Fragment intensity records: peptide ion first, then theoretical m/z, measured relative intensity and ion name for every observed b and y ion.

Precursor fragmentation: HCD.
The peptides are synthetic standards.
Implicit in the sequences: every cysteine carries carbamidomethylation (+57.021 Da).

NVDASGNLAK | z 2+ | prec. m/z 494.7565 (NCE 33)
147.113 79 y1
214.119 223 b2
218.150 102 y2
329.146 72 b3
331.234 79 y3
445.277 35 y4
487.215 14 b5
502.298 132 y5
589.330 247 y6
660.367 298 y7
775.394 999 y8
874.463 28 y9

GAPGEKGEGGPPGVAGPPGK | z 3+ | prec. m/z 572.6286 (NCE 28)
129.066 71 b2
147.113 22 y1
204.134 17 y2
226.119 18 b3
283.140 8 b4
301.187 52 y3
313.187 5 y7++
390.224 89 y9++
398.240 170 y4
420.696 36 b10++
438.751 583 y10++
455.261 259 y5
467.261 7 y11++
469.222 63 b11++
495.772 6 y12++
526.298 375 y6
546.259 49 b13++
560.293 7 y13++
595.794 32 b14++
625.367 70 y7
631.312 8 b15++
652.852 33 y15++
682.388 214 y8
708.349 6 b17++
717.373 20 y16++
726.342 29 b8
745.884 172 y17++
779.441 999 y9
783.363 29 b9
794.410 460 y18++
840.385 397 b10
876.494 51 y10
937.437 15 b11
990.537 23 y12
1091.512 25 b13
1176.601 14 y14
1190.580 8 b14

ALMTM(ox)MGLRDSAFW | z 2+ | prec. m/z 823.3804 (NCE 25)
185.128 216 b2
205.097 615 y1
316.169 52 b3
352.166 876 y2
417.217 132 b4
564.252 93 b5
612.283 213 b11++
615.276 41 y10++
647.801 236 b12++
695.292 118 b6
721.335 157 b13++
731.320 194 y12++
752.314 58 b7
781.363 312 y6
865.398 40 b8
894.447 105 y7
951.468 520 y8
1021.499 106 b9
1082.509 376 y9
1223.558 146 b11
1229.544 144 y10
1294.595 999 b12
1330.592 228 y11
1441.664 363 b13
1461.632 60 y12

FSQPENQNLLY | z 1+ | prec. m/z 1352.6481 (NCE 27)
363.166 55 b3
460.219 24 b4
522.292 9 y4
589.262 62 b5
650.351 52 y5
703.305 183 b6
764.394 125 y6
831.363 302 b7
945.406 225 b8
990.489 999 y8
1058.490 558 b9
1118.548 77 y9
1171.574 245 b10

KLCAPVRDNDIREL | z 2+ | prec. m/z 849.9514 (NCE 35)
132.102 16 y1
242.186 13 b2
402.217 16 b3
417.246 200 y3
473.254 38 b4
530.330 999 y4
585.290 45 b10++
613.828 23 y10++
641.832 17 b11++
649.347 14 y11++
719.883 83 b12++
729.362 53 y12++
759.400 113 y6
784.404 35 b13++
785.904 14 y13++
825.476 16 b7
874.427 32 y7
940.503 99 b8
1169.573 546 b10

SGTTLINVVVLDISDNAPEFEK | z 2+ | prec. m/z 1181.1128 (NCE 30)
147.113 48 y1
347.156 49 b4
423.224 143 y3
460.240 367 b5
573.324 183 b6
649.319 999 y5
687.367 88 b7
720.356 153 y6
786.436 396 b8
834.399 261 y7
885.504 182 b9
949.426 142 y8
984.572 113 b10
1036.458 391 y9
1149.542 234 y10
1264.569 470 y11
1377.653 376 y12
1476.722 410 y13
1575.790 377 y14
1674.859 53 y15
1788.901 84 y16
1901.985 31 y17

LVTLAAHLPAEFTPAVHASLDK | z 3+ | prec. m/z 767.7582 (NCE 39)
147.113 342 y1
213.160 676 b2
262.140 302 y2
314.207 340 b3
335.680 126 y6++
375.224 99 y3
385.214 41 y7++
420.732 66 y8++
427.292 37 b4
462.256 384 y4
469.259 392 y9++
498.329 81 b5
519.783 32 y10++
533.293 504 y5
569.366 164 b6
670.352 835 y6
706.425 676 b7
769.420 296 y7
819.509 604 b8
840.457 224 y8
937.510 999 y9
987.599 98 b10
994.534 45 y19++
1020.568 51 b20++
1038.558 129 y10
1116.641 300 b11
1185.626 87 y11
1263.710 35 b12
1314.669 41 y12
1385.706 54 y13
1482.759 307 y14